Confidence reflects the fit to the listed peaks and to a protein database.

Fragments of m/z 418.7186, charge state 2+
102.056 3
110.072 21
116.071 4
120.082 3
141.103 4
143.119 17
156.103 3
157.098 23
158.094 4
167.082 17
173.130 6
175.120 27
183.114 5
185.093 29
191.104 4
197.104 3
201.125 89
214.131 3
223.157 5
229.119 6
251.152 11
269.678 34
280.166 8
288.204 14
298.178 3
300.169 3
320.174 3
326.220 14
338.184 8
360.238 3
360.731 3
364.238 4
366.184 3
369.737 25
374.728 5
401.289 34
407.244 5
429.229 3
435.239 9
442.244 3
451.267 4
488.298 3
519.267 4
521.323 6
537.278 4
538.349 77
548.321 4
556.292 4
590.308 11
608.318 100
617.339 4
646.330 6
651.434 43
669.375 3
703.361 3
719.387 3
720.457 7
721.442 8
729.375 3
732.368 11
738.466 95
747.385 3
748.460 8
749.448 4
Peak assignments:
* 120.082 = Imm-F
* 191.104 = y2
* 201.125 = a2
* 229.119 = b2
* 442.244 = b4
* 590.308 = y6-H2O
* 608.318 = y6
* 646.330 = b6
* 719.387 = a7
* 729.375 = b7-H2O
* 747.385 = b7
Best match: DLGRFGTA
Assignment confidence: 0.90
PTMs: none
Molecular formula: C36H57N11O12
Monoisotopic mass: 835.4188 Da
Cleavages seen: 4 of 7

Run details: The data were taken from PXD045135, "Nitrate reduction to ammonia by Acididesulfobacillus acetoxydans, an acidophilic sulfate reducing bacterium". The material is from Acididesulfobacillus acetoxydans. Conditions of this sample: strain: DSM 29876; material: cells; medium: anoxic basal medium with glycerol and yeast extract; time: mid-exponential phase; treatment: sulfate as electron acceptor (20 mM sulfate). Protein cleavage by trypsin. Instrument: Orbitrap Exploris 480 (fragmentation by HCD).